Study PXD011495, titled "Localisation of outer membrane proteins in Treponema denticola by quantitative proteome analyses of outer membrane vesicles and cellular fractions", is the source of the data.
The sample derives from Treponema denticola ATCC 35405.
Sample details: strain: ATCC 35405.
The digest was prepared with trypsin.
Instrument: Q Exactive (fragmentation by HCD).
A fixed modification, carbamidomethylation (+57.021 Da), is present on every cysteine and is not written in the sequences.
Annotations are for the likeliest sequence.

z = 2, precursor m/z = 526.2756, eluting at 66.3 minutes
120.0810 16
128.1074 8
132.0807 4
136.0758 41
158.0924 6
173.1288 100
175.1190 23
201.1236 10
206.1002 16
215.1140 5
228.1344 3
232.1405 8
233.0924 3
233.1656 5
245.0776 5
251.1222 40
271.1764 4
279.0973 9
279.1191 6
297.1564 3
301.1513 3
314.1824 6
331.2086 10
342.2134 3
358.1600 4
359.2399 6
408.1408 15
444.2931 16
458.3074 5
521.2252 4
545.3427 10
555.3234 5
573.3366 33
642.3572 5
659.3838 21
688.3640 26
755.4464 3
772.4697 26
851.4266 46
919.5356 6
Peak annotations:
- y1 +R, 175.12
- y2 +G, 232.14
- y3 +V, 331.21
- y4 +I, 444.29
- y5 +E, 573.34
- y6 +D, 688.36
- y7 +Y, 851.43
- b2 +SI, 201.12
- y1-NH3, 158.09
- y2-NH3, 215.11
- y3-NH3, 314.18
- y5-H2O, 555.32
- a2, 173.13
- internal DE, 245.08
- internal YD, 279.10
- internal DEI, 358.16
- internal YDE, 408.14
- internal IYDE, 521.23
- imm(Y), 136.08
Shortlist:
#1 SIYDEIVGR (confidence 0.99)
Mods: none; Monoisotopic mass: 1050.5346 Da; Precursor neutral mass: 1050.537 Da; Order not shown by the fragments: S1-I2